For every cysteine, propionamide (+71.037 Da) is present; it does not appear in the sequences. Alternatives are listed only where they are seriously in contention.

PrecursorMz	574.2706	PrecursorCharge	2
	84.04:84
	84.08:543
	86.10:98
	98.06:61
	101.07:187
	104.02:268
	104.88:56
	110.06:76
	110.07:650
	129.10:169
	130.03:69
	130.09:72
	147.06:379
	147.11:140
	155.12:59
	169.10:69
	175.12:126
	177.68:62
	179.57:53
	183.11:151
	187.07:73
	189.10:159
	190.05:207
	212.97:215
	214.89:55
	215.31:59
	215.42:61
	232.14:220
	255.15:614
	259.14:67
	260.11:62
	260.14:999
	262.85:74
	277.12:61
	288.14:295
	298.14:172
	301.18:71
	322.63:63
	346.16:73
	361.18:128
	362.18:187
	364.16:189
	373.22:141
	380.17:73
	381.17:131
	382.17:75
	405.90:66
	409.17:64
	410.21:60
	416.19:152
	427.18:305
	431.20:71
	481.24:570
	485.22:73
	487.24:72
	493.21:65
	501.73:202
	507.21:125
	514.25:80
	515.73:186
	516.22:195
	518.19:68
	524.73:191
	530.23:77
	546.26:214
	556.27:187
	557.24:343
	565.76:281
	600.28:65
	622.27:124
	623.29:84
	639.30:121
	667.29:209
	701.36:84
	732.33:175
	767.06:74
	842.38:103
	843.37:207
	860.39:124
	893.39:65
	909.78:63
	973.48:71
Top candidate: CLQNHPEHV (prob. 99%)
Modifications: only the fixed ones
Chemical formula: C48H74N16O15S
Calculated mass: 1146.5240 Da
Mass error: +2.3 ppm
Share of listed intensity explained: 45%
Cleavages seen: 7 of 8
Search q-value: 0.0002
Source protein: Glycerol-3-phosphate dehydrogenase [NAD(+)], cytoplasmic (GPD1, Q5EA88)
Protein positions: 341-349
Observed mass: 1146.527 Da
Termini: one end was not made by the enzyme
Peaks accounted for: 255.15 (y2) | 481.24 (y4) | 732.33 (y6) | 860.39 (y7) | 973.48 (y8) | 487.24 (y8^2+) | 288.14 (b2) | 416.19 (b3) | 530.23 (b4) | 667.29 (b5) | 893.39 (b7) | 515.73 (b8^2+) | 600.28 (y5-H2O) | 842.38 (y7-H2O) | 843.37 (y7-NH3) | 507.21 (b8-NH3^2+) | 147.06 (a1) | 260.14 (a2) | 639.30 (a5) | 565.76 (parent-NH3^2+) | 84.04 (imm E-H2O) | 86.10 (imm L/I) | 101.07 (imm Q) | 110.07 (imm H)

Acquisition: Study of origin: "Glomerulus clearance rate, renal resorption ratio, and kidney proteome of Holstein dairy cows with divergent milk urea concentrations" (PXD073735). The sample was prepared from Bos taurus. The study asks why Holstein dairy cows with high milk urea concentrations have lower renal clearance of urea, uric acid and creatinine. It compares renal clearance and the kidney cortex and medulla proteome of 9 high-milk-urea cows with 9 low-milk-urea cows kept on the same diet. Experimental condition: strain: German Holstein; material: kidney cortex and medulla; medium: total mixed ration, 15% crude protein. The protease used was trypsin. MS used: Q Exactive HF.